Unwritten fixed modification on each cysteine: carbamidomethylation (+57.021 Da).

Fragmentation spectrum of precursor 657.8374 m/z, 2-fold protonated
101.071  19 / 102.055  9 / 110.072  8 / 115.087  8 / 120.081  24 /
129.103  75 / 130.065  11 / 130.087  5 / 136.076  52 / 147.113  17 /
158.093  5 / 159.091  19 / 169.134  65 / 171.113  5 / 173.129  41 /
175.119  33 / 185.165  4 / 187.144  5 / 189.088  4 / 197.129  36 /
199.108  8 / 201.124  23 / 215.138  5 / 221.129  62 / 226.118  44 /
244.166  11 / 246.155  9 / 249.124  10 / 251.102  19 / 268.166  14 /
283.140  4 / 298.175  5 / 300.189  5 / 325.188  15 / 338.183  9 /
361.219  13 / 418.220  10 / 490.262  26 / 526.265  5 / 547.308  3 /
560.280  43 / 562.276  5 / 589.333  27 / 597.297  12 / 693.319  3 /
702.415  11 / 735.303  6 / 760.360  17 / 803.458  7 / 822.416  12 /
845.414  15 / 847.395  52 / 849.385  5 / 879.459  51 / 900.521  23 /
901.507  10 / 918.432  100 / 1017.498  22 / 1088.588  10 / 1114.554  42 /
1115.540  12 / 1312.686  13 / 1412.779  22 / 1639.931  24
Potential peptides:
1. SLPVASYAYSTR (99%)
Modified residues: none
Molecular formula: C59H91N15O19
Error: -1.0 ppm
Backbone bonds with an ion: 8 of 11
Protein match: Uncharacterized protein (1F7.275, Q586C8)
Location: 307-318
Organism: Trypanosoma brucei
Order taken from the database: S1-L2, Y9-T11
Peak annotations: 175.119 is y1 +R, 526.265 is y4 +YST, 597.297 is y5 +A, 760.360 is y6 +Y, 847.395 is y7 +S, 918.432 is y8 +A, 1017.498 is y9 +V, 1114.554 is y10 +P, 201.124 is b2 +SL, 298.175 is b3 +P, 158.093 is y1-NH3, 173.129 is a2, 268.166 is internal-PVA, 136.076 is imm(Y)

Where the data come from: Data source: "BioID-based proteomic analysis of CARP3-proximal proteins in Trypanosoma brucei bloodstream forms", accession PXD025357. Source species: Trypanosoma brucei. The sample: material: cells; time: bloodstream form. The digestion used trypsin. These spectra were measured on Q Exactive. Where isotope peaks gave a fragment's charge, it was converted to its singly charged m/z.